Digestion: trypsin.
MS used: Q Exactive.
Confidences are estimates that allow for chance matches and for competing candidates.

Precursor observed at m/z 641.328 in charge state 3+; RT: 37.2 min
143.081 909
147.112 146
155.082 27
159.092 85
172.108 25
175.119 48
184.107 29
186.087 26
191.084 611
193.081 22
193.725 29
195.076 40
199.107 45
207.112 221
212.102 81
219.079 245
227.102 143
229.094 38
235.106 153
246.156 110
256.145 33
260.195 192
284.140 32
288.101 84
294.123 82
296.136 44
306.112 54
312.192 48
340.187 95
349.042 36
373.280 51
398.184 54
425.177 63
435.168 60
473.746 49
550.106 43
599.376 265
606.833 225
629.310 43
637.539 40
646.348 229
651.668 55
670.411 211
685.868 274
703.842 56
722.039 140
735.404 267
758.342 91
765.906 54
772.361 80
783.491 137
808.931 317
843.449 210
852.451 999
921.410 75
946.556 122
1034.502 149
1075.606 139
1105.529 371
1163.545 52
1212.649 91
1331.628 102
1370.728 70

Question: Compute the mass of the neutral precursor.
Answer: Result 1920.962 Da; calc: (m/z − 1.00728) × 3.

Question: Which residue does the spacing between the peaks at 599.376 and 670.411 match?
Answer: The difference is 71.035, which corresponds to alanine (A), residue mass 71.037.

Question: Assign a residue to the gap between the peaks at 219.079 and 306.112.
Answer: The gap comes to 87.033. The residue that fits is serine (S), residue mass 87.032.

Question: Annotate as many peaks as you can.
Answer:
- 147.112: y(1)
- 260.195: y(2)
- 373.280: y(3)
- 599.376: y(5)
- 670.411: y(6)
- 783.491: y(7)
- 946.556: y(8)
- 1075.606: y(9)
- 1212.649: y(10)
- 606.833: y(10) 2+
- 1370.728: y(12)
- 685.868: y(12) 2+
- 735.404: y(13) 2+
- 808.931: y(14) 2+
- 852.451: y(15) 2+
- 219.079: b(2)
- 306.112: b(3)
- 843.449: y(15)-H2O 2+
- 288.101: b(3)-H2O
- 435.168: b(4)-H2O
- 191.084: a(2)
- 199.107: int PE-CO
- 207.112: int SF-CO
- 227.102: int PE
- 235.106: int SF
- 296.136: int GTH
- 340.187: int PEI
- 425.177: int GTHE

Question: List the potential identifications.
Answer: SMSFVGTHEYLAPEIIK (prob. 0.99)